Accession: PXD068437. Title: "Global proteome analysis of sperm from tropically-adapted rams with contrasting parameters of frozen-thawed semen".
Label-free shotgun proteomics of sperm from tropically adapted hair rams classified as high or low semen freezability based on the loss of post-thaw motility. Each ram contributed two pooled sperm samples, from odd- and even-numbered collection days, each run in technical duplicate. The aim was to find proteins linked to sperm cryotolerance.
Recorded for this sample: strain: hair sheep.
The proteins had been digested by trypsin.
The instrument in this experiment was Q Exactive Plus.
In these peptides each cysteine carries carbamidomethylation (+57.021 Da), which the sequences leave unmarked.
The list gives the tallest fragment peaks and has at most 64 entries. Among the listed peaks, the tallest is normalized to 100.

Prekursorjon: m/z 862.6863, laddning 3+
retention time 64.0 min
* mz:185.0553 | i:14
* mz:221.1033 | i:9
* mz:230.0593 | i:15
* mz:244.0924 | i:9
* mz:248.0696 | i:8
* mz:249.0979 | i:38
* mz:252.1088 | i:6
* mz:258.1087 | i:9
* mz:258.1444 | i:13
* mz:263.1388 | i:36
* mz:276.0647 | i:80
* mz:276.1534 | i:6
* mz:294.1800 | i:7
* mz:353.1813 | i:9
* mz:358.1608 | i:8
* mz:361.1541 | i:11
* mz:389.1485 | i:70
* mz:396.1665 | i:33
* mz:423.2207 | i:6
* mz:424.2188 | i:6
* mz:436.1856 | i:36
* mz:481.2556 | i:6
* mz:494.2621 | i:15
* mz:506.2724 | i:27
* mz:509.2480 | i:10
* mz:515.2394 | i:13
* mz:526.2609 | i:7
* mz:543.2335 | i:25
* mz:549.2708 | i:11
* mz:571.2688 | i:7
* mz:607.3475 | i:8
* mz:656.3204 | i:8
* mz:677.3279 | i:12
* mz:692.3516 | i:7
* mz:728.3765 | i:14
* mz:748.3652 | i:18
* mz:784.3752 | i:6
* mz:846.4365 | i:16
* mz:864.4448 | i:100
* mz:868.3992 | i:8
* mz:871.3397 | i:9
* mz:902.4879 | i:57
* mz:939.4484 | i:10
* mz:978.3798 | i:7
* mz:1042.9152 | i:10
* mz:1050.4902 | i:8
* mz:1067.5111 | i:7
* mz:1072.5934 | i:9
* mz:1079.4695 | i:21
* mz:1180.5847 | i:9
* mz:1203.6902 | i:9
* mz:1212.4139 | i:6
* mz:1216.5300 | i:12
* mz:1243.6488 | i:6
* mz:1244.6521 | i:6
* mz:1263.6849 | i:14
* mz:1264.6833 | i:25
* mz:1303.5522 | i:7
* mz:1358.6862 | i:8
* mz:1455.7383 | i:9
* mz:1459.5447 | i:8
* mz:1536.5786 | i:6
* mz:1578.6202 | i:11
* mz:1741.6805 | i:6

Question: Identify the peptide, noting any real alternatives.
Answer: CDLLEDVYDCSHSEDAGAICEK
Conf.: 99%

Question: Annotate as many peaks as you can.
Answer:
244.0924 → internal DAG
248.0696 → a2
258.1444 → y2-18
276.0647 → b2
276.1534 → y2
358.1608 → internal LED
361.1541 → a3
389.1485 → b3
436.1856 → y3
549.2708 → y4
677.3279 → y6
748.3652 → y7
871.3397 → y15(2+)
978.3798 → y17(2+)
1042.9152 → y18(2+)
1079.4695 → y10
1216.5300 → y11
1303.5522 → y12
1578.6202 → y14
1741.6805 → y15

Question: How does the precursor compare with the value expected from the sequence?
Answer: The error is +0.6 ppm, given a calculated m/z of 862.6858.

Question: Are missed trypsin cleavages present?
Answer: Missed sites: 0.